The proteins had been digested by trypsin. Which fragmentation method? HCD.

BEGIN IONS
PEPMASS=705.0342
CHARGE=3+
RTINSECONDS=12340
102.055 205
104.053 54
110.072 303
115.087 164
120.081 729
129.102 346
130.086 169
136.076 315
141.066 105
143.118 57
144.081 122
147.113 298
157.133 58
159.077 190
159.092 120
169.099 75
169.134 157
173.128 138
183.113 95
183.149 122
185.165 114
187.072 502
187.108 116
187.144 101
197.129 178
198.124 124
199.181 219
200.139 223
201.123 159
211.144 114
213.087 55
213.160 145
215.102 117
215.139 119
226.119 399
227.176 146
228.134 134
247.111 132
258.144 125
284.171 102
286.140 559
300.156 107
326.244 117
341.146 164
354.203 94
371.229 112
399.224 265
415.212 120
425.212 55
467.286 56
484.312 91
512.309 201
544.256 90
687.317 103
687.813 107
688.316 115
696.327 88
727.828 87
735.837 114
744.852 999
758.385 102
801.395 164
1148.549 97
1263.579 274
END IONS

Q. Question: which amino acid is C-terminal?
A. Lysine, symbol K.

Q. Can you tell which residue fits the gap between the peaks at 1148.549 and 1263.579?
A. The two peaks differ by 115.030; this matches asparagine (N) with deamidation, residue mass 115.027.

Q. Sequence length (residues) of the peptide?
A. Its length is 18 residues.

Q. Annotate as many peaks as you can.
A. 744.852 = y12++ | 120.081 = imm(F) | 286.140 = b3 | 187.072 = b2 | 226.119 = int(PQ) | 129.102 = y1-H2O | 110.072 = imm(H) | 147.113 = y1 | 1263.579 = y10 | 399.224 = b4 | 199.181 = int(LL-CO) | 102.055 = imm(E) | 512.309 = b5 | 159.077 = a2 | 197.129 = int(TL-H2O) | 130.086 = y1-NH3 | 801.395 = y13++ | 341.146 = int(PQN[+0.9840]) | 227.176 = int(LL) | 213.160 = int(VL) | 258.144 = a3 | 198.124 = int(PQ-CO) | 183.149 = int(IP-CO) | 415.212 = y3 | 159.092 = imm(W) | 215.139 = int(TL) | 326.244 = int(VLL) | 688.316 = y11-NH3++ isotope | 211.144 = int(IP) | 185.165 = int(VL-CO) | 371.229 = a4 | 687.813 = y11-NH3++ | 687.317 = y11-H2O++ | 758.385 = y6 | 284.171 = y2 | 187.144 = int(TL-CO) | 1148.549 = y9 | 484.312 = a5 | 544.256 = y4 | 696.327 = y11++ | 104.053 = imm(M)

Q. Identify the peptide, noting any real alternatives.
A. GEVLLIPQN[+0.9840]GFWTLEMHK
ID confidence: 98%

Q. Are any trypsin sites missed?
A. No site was missed.

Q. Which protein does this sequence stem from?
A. Butyrophilin subfamily 2 member A1 (BTN2A1, Q7KYR7), residues 411 to 428.

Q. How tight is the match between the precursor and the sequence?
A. The mass error is +4.4 ppm, as the calculated m/z is 705.0311.